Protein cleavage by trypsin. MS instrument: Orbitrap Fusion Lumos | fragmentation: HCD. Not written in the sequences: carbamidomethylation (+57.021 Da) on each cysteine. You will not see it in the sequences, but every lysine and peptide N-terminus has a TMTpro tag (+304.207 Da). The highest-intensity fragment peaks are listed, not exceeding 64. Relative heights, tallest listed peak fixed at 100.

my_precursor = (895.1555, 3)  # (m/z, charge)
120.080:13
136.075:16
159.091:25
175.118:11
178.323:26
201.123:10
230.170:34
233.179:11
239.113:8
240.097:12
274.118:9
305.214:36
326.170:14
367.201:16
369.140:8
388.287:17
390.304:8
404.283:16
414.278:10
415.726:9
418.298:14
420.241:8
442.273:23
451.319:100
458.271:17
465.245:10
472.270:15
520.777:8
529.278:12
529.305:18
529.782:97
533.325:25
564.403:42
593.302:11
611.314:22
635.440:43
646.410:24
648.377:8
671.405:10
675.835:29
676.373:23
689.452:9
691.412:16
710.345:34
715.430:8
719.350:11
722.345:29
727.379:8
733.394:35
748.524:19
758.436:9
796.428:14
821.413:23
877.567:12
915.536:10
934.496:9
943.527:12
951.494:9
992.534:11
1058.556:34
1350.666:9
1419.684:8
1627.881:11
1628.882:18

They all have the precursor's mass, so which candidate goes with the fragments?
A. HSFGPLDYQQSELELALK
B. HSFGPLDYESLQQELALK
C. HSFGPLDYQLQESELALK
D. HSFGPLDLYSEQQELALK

(B)

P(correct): 99%
Peak assignments:
ion	m/z
imm. F	120.080
imm. Y	136.075
int. SL	201.123
cleaved tag	305.214
int. PLD	326.170
b4(2+)	367.201
a1	414.278
b5(2+)	415.726
b1	442.273
y1	451.319
b6(2+)	472.270
b7-H2O(2+)	520.777
b2	529.305
b7(2+)	529.782
y2	564.403
b8(2+)	611.314
y3	635.440
a3	648.377
b9(2+)	675.835
b3	676.373
b10-H2O(2+)	710.345
b10(2+)	719.350
b4	733.394
y4	748.524
y5	877.567
a6	915.536
b6	943.527
b7	1058.556
b9	1350.666
b10-H2O	1419.684